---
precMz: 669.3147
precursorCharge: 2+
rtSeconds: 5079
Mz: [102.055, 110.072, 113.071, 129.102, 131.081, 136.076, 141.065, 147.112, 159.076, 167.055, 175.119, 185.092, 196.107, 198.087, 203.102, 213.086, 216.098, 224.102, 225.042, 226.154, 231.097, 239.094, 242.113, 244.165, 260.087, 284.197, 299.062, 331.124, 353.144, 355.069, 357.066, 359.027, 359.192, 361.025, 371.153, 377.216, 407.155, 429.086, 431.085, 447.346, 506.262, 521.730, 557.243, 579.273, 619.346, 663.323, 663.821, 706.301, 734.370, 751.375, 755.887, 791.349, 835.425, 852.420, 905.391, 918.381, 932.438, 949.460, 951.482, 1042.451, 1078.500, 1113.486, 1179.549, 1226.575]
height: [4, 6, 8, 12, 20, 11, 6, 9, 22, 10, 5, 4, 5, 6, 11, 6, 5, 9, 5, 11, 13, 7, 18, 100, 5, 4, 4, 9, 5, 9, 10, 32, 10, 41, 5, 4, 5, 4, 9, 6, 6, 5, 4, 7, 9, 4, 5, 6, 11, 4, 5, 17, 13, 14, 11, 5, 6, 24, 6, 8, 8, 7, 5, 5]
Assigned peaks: 147.11 -> y_1 | 244.17 -> y_2 | 359.19 -> y_3 | 506.26 -> y_4 | 619.35 -> y_5 | 734.37 -> y_6 | 835.43 -> y_7 | 949.46 -> y_8 | 1078.50 -> y_9 | 1179.55 -> y_10 | 159.08 -> b_2 | 129.10 -> y_1-H2O | 226.15 -> y_2-H2O | 932.44 -> y_8-NH3 | 141.07 -> b_2-H2O | 242.11 -> b_3-H2O | 371.15 -> b_4-H2O | 131.08 -> a_2 | 185.09 -> int. DP-CO | 203.10 -> int. TT | 213.09 -> int. DP | 231.10 -> int. TE | 102.06 -> immonium E
Best match: GTTENTDLFDPK, 0.99
PTMs: none; Monoisotopic mass: 1336.6147 Da; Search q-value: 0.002; Residues whose order the peaks leave open: G1-T2
Apparently also in the isolation window: ASGDYAIVIAHNPDSDTTR (3+), giving 175.12 -> y_1 | 216.10 -> b_3 | 331.12 -> b_4 | 377.22 -> y_3 | 579.27 -> y_5 | 791.35 -> y_7 | 905.39 -> y_8 | 1042.45 -> y_9 | 1113.49 -> y_10 | 1226.58 -> y_11

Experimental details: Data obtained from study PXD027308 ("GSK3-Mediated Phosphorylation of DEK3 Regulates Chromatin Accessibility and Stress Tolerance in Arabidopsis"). Taxonomy: Arabidopsis thaliana. The sample: material: seedling nuclei; time: 10 days old; genotype: DEK3 T313A-GFP (phospho-null); treatment: GFP immunoprecipitation; extract: anti-GFP pull-down of cross-linked nuclear extract. For digestion, trypsin was used. Spectra were recorded on Q Exactive using HCD fragmentation.